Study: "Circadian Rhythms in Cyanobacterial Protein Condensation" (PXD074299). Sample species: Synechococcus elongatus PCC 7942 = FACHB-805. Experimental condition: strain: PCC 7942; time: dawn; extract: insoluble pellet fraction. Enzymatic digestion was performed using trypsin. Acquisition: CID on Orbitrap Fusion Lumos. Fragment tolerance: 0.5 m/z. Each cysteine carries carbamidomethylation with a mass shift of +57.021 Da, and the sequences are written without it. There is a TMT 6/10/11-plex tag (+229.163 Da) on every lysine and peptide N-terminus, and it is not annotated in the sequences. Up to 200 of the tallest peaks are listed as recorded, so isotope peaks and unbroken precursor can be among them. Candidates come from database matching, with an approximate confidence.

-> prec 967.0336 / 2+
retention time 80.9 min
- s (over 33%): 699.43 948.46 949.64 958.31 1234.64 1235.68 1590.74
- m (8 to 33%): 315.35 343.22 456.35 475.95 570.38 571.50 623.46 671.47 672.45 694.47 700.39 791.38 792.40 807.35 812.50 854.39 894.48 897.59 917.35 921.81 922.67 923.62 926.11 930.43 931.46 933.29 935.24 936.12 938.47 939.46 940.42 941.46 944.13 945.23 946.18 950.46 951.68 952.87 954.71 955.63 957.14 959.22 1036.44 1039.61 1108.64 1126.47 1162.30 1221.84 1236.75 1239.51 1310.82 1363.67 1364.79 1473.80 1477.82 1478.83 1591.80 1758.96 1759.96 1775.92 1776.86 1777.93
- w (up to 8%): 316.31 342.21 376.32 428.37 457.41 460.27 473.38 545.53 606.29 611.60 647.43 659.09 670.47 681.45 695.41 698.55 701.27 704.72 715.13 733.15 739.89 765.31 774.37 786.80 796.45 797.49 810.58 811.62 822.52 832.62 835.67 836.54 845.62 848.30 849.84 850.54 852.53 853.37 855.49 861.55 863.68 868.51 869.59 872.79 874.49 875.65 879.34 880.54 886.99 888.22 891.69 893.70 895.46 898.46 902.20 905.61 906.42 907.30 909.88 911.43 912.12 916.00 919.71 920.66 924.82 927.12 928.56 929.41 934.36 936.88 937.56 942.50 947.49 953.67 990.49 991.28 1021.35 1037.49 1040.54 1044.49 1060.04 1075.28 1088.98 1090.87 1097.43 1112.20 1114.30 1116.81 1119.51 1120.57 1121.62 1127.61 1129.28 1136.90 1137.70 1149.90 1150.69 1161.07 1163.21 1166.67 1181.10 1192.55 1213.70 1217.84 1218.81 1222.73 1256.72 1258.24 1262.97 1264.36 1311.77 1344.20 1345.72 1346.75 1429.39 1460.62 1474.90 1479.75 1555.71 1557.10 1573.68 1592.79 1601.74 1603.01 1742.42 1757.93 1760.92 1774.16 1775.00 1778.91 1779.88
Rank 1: ILNEPTAASLAYGLDR
Confidence: very strong
Mods: only the fixed ones; Calculated mass: 1932.0519 Da; Mass error: +0.4 ppm; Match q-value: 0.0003; Measured neutral mass: 1932.053 Da; Residues whose order the peaks leave open: G13-D15
Labelled peaks:
315.35  a1
343.22  b1
428.37  a2
456.35  b2
457.41  b2 isotope
460.27  y4
570.38  b3
571.50  b3 isotope
606.29  y5-NH3
623.46  y5
671.47  a4
681.45  b4-H2O
694.47  y6
695.41  y6 isotope
699.43  b4
700.39  b4 isotope
796.45  b5
807.35  y7
869.59  a6
894.48  y8
895.46  y8 isotope
897.59  b6
947.49  y9-H2O
948.46  y9-NH3
951.68  b7-NH3
952.87  b7-NH3 isotope
958.31  p-H2O++
1036.44  y10
1037.49  y10 isotope
1039.61  b8
1040.54  b8 isotope
1108.64  b9-H2O
1234.64  y12
1235.68  y12 isotope
1310.82  b11
1311.77  b11 isotope
1345.72  y13-H2O
1363.67  y13
1473.80  b12
1474.90  b12 isotope
1477.82  y14
1478.83  y14 isotope
1590.74  y15
1591.80  y15 isotope
1758.96  b15
1759.96  b15 isotope